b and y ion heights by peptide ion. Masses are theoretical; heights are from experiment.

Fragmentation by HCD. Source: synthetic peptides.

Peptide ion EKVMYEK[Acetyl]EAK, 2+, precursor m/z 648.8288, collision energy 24
147.113 5 y1
218.150 13 y2
258.145 16 b2
347.193 5 y3
357.213 40 b3
488.254 10 b4
517.298 12 y4
520.260 1 y8^2
584.308 22 y9^2
646.341 21 y5
651.317 3 b5
780.360 1 b6
809.404 51 y6
940.444 89 y7
950.465 1 b7
1039.513 100 y8
1079.508 7 b8
1150.545 4 b9

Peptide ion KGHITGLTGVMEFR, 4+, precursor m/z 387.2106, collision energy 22
175.119 7 y1
291.639 32 y4^2
297.672 2 b6^2
322.187 40 y2
341.173 2 y5^2
354.214 6 b7^2
404.737 11 b8^2
433.248 92 b9^2
436.267 3 b4
451.230 81 y3
482.782 25 b10^2
537.314 2 b5
582.270 100 y4
594.336 4 b6
707.420 6 b7
808.468 3 b8
865.489 37 b9
964.557 3 b10

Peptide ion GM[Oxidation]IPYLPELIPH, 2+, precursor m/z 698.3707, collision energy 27
156.077 2 y1
205.064 100 b2
253.130 33 y2
318.148 31 b3
353.200 1 y6^2
366.214 4 y3
409.742 1 y7^2
415.201 1 b4
479.298 2 y4
539.800 53 y9^2
578.264 6 b5
596.342 18 y10^2
691.348 17 b6
705.393 45 y6
818.477 9 y7
981.540 6 y8
1030.528 2 b9
1078.593 99 y9
1143.612 3 b10
1191.677 5 y10

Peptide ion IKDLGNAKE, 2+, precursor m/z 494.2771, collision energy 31
148.060 23 y1
242.186 18 b2
276.155 12 y2
347.193 6 y3
357.213 12 b3
420.751 3 b8^2
437.735 65 y8^2
461.235 2 y4
470.297 3 b4
518.257 22 y5
631.341 22 y6
641.362 3 b6
712.399 9 b7
746.368 100 y7
874.463 19 y8

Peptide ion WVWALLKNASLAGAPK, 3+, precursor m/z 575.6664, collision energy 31
147.113 4 y1
244.166 29 y2
286.155 20 b2
315.203 2 y3
372.224 9 y4
443.261 11 y5
472.234 3 b3
478.780 8 y10^2
535.322 8 y11^2
543.271 4 b4
556.345 7 y6
591.864 15 y12^2
627.382 27 y13^2
643.377 12 y7
656.355 2 b5
714.414 8 y8
720.422 100 y14^2
769.440 2 b6
769.956 21 y15^2
828.457 23 y9
956.552 12 y10
1069.636 6 y11
1182.720 3 y12

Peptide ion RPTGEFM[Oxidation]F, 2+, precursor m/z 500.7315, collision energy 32
166.086 26 y1
254.161 7 b2
313.122 10 y2
344.674 4 b6^2
412.230 5 b4
418.192 5 b7^2
541.273 67 b5
688.341 100 b6
835.377 26 b7